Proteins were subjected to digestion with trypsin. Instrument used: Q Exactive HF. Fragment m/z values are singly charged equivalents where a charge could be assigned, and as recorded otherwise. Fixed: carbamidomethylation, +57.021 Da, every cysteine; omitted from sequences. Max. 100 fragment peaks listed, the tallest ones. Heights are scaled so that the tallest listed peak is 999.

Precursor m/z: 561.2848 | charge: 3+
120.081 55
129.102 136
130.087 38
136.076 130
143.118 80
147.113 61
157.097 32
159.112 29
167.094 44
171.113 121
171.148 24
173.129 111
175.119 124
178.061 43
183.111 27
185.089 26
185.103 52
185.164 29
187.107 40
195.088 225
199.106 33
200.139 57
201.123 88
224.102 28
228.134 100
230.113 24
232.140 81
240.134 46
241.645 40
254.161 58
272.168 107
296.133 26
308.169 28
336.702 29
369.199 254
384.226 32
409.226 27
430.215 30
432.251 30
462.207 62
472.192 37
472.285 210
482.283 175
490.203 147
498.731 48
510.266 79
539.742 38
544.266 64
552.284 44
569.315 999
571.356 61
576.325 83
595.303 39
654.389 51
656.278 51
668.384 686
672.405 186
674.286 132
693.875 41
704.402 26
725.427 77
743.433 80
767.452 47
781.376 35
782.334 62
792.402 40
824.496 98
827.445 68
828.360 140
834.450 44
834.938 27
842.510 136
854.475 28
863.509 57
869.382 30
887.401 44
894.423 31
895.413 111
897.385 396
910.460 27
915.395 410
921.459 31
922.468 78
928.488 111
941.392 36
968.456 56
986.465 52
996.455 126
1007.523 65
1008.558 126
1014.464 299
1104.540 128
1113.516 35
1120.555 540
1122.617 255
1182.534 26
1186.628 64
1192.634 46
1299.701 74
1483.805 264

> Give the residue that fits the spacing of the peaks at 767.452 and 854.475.
They sit 87.023 apart, and that matches serine (S) (residue mass 87.032).

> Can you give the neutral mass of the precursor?
1680.833 Da, i.e. (m/z − 1.00728) × 3.

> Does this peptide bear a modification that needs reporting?
Yes, list cyclisation to pyroglutamate on the N-terminus.

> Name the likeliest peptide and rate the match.
1) [Gln->pyro-Glu]-QPGSHPSPGSVVSLHGR [secure]

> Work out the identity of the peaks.
569.315 y5 | 668.384 y6 | 915.395 b10 | 897.385 b10-H2O | 1014.464 b11 | 369.199 y3 | 195.088 int HG | 482.283 y4 | 490.203 b5 | 828.360 b9 | 674.286 b7 | 996.455 b11-H2O | 1008.558 y10 | 175.119 y1 | 173.129 int SL-CO | 201.123 int SL | 232.140 y2 | 462.207 a5 | 185.103 y3(2+) | 986.465 a11 | 656.278 b7-H2O | 498.731 b11-H2O(2+) | 767.452 y7 | 1192.634 y12 | 887.401 a10 | 167.094 int HG-CO | 552.284 y5-NH3 | 187.107 int SV | 241.645 y4(2+) | 472.192 b5-H2O | 384.226 y7(2+) | 159.112 int SV-CO | 308.169 int LHG | 854.475 y8 | 183.111 int SL-H2O

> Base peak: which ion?
Identity of m/z 569.315: y5 - the last 5 residues (SLHGR), charge 1+.

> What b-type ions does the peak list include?
b5, b7, b9, b10 and b11.

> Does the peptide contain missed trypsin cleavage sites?
Zero.